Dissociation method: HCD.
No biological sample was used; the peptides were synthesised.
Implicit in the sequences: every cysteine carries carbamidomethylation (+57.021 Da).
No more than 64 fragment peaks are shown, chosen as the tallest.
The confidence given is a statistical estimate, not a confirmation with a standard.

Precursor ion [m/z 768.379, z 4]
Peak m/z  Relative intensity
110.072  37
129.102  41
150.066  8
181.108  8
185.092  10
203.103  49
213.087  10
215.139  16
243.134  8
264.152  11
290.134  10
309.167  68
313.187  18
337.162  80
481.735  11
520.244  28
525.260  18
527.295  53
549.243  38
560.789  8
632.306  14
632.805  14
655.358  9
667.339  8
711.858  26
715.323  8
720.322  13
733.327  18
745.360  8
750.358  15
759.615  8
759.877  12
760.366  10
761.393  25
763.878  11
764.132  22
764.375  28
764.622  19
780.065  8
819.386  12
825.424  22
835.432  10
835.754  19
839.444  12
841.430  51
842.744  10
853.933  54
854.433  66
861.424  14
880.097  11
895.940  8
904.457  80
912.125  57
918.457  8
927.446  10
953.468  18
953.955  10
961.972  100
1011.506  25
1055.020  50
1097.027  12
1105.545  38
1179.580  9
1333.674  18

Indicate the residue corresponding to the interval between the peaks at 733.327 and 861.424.
Gap: 128.097 | Match: lysine (K) | Residue mass: 128.095

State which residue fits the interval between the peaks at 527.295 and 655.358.
The residue mass of glutamine (Q) is 128.059, which matches the gap of 128.063.

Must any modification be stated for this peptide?
Modifications to report: none.

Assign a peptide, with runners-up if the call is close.
GAAHPDPSKTSVDTGQVSRPENPSQPASPR (confidence 99%)

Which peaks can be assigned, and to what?
110.072 [H immonium] | 185.092 [int. PS] | 213.087 [int. PD] | 264.152 [y5²⁺] | 309.167 [a4] | 313.187 [int. PSK] | 337.162 [b4] | 481.735 [b10²⁺] | 525.260 [b11²⁺] | 527.295 [y5] | 549.243 [b6] | 632.306 [b13²⁺] | 632.805 [b13²⁺ 13C] | 655.358 [y6] | 711.858 [y13²⁺] | 715.323 [b8-H2O] | 733.327 [b8] | 761.393 [y14²⁺] | 763.878 [parent-H2O⁴⁺] | 764.132 [parent-NH3⁴⁺] | 780.065 [y22³⁺] | 825.424 [y15²⁺] | 839.444 [y8] | 841.430 [y24³⁺] | 853.933 [y16²⁺] | 854.433 [y16²⁺ 13C] | 861.424 [b9] | 895.940 [y17-NH3²⁺] | 904.457 [y17²⁺] | 912.125 [y26³⁺] | 961.972 [y18²⁺] | 1011.506 [y19²⁺] | 1055.020 [y20²⁺] | 1097.027 [y21-NH3²⁺] | 1105.545 [y21²⁺] | 1179.580 [y11]

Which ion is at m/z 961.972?
Peak m/z 961.972 -> y18²⁺: the last 18 residues (DTGQVSRPENPSQPASPR), charge 2+.

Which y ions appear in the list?
y5, y6, y8, y11, y13, y14, y15, y16, y17, y18, y19, y20, y21, y22, y24 and y26.